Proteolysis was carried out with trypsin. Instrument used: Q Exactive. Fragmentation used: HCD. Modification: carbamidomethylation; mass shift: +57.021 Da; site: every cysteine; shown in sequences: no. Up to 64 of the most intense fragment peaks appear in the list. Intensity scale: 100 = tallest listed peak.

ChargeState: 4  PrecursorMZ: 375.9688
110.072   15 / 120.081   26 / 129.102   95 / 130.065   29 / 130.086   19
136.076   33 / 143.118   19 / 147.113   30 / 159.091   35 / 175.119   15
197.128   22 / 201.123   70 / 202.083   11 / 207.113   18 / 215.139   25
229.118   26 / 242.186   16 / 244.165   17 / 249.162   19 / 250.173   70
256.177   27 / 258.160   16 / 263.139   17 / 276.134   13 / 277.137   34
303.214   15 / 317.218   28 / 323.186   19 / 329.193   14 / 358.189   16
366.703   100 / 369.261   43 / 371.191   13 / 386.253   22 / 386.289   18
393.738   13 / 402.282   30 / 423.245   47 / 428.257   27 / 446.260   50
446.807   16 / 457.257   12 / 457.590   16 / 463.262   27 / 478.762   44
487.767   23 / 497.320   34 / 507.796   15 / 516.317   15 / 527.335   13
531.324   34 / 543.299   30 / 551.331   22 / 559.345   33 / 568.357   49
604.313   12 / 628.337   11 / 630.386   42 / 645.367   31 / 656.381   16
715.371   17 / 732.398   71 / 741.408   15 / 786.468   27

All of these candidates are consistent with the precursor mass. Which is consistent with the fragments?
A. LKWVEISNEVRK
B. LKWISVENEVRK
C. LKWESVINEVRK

Answer: A

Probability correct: 99%
Peak assignments:
mz,ion
147.113,y1
303.214,y2
402.282,y3
531.324,y4
645.367,y5
323.186,y5 2+
732.398,y6
366.703,y6 2+
423.245,y7 2+
487.767,y8 2+
463.262,y11 3+
242.186,b2
527.335,b4
656.381,b5
129.102,y1-H2O
130.086,y1-NH3
628.337,y5-NH3
715.371,y6-NH3
358.189,y6-NH3 2+
478.762,y8-H2O 2+
159.091,immonium W
Probable second peptide in the scan: RVLQALEGLK, 3+, precursor 376.24. Ions: b2 256.177, y3 317.218, b3 369.261, y4 446.260, b4 497.320, y5 559.345, b5 568.357, y6 630.386